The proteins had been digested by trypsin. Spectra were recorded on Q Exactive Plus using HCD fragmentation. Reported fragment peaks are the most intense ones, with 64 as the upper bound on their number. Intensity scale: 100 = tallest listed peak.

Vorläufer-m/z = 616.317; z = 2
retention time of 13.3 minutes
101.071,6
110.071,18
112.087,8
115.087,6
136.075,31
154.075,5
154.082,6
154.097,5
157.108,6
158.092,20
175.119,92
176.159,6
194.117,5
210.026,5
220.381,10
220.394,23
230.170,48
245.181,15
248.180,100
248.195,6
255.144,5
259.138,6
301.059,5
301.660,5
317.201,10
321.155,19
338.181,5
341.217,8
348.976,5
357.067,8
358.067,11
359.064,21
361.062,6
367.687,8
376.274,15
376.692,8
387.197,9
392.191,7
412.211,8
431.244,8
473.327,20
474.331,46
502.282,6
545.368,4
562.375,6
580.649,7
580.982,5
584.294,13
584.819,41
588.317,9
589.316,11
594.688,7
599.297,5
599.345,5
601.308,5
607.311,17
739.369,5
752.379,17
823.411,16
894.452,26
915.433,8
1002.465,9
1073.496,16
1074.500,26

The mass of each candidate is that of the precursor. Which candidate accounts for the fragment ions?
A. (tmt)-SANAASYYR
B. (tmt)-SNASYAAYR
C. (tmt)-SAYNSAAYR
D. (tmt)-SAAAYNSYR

(tmt)-SNASYAAYR, listed as B. Matched b and y ions: 6 for A, 10 for B, 7 for C and 5 for D.

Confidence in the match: secure
Fragment assignments: y1+ (175.119), y2+ (338.181), y8+ (915.433), b1+ (317.201), b2+ (431.244), b3+ (502.282), b4+ (589.316), b5+ (752.379), b6+ (823.411), b7+ (894.452), y1-H2O+ (157.108), y1-NH3+ (158.092), y2-NH3+ (321.155), y3-NH3+ (392.191), p-H2O++ (607.311), immonium R-NH3 (112.087), immonium Y (136.075), intact tag (230.170)